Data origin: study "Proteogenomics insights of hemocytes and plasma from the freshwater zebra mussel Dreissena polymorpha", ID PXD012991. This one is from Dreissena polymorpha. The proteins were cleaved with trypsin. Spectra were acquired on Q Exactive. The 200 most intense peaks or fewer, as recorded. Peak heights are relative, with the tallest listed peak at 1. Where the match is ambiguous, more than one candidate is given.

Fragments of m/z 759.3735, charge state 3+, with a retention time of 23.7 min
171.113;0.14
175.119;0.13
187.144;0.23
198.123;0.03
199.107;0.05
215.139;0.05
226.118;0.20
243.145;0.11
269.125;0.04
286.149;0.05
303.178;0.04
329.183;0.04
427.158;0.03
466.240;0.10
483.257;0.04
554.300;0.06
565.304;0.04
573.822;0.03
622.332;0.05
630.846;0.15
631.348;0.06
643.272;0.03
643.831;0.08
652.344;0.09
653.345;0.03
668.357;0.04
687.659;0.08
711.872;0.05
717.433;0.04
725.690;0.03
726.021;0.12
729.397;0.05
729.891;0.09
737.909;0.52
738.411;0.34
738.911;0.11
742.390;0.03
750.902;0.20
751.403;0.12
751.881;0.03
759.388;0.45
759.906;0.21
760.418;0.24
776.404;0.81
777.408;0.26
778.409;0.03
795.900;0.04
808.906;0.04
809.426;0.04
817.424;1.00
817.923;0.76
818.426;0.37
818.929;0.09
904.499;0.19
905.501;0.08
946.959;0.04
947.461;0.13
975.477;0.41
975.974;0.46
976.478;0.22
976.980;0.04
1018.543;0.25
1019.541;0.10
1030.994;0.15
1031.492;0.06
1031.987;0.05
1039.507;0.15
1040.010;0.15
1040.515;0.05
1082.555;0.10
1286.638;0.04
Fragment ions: {"175.119": "y1", "554.300": "y5", "1082.555": "y11", "668.357": "y13(2+)", "711.872": "y14(2+)", "817.424": "y16(2+)", "946.959": "y19(2+)", "975.477": "y20(2+)", "1039.507": "y21(2+)", "725.690": "y22(3+)", "199.107": "b2", "643.272": "b7", "809.426": "y8-18", "808.906": "y16-17(2+)", "1030.994": "y21-17(2+)", "171.113": "a2", "817.923": "y16(2+) 13C", "818.426": "y16(2+) 13C2", "818.929": "y16(2+) 13C3", "975.974": "y20(2+) 13C", "976.478": "y20(2+) 13C2", "976.980": "y20(2+) 13C3", "1031.492": "y21-17(2+) 13C", "1031.987": "y21-17(2+) 13C2", "1040.010": "y21(2+) 13C", "1040.515": "y21(2+) 13C2"}
Best match: TPQGGSDPNSPRPGTATTPQGPR
Confidence in the match: good, 90%
Modified residues: none; Chemical formula: C93H150N32O35; Theoretical neutral mass: 2275.0941 Da; Backbone bonds with an ion: 10 of 22; Neutral mass: 2275.099 Da